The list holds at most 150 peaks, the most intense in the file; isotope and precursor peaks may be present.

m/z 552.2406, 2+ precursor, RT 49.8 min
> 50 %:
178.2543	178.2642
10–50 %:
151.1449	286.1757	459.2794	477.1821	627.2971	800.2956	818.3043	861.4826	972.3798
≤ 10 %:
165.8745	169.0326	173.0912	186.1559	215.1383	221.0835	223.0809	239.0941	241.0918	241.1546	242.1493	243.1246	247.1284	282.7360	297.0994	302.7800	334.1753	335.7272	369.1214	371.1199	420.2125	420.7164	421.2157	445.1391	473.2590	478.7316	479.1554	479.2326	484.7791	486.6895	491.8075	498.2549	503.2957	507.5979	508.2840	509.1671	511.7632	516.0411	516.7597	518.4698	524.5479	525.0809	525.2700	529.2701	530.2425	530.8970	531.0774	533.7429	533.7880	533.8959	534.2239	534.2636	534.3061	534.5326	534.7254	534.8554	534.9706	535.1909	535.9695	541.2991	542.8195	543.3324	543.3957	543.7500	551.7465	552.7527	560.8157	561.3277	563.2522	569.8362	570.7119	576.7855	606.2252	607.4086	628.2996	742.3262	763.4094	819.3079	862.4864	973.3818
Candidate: TALPDEDDDL
ID confidence: 0.99
Modified residues: none; Formula: C45H70N10O22; Precursor mass error: +0.0 ppm; Share of listed intensity explained: 23%; Bonds covered: 7 of 9; Species: Homo sapiens
What each peak is: 173.0912 b2+ | 247.1284 y2+ | 286.1757 b3+ | 477.1821 y4+ | 498.2549 b5+ | 606.2252 y5+ | 627.2971 b6+ | 628.2996 b6+ 13C | 742.3262 b7+ | 800.2956 y7-H2O+ | 818.3043 y7+ | 819.3079 y7+ 13C | 972.3798 b9+ | 973.3818 b9+ 13C

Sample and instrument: The biological material was derived from Homo sapiens. Sample details: material: brain tumor tissue; clinical group: medulloblastoma; extract: HLA class I immunoprecipitation (W6/32). Data were acquired on peptides that had not been treated with a protease. Instrument = Orbitrap Fusion Lumos; fragmentation = CID.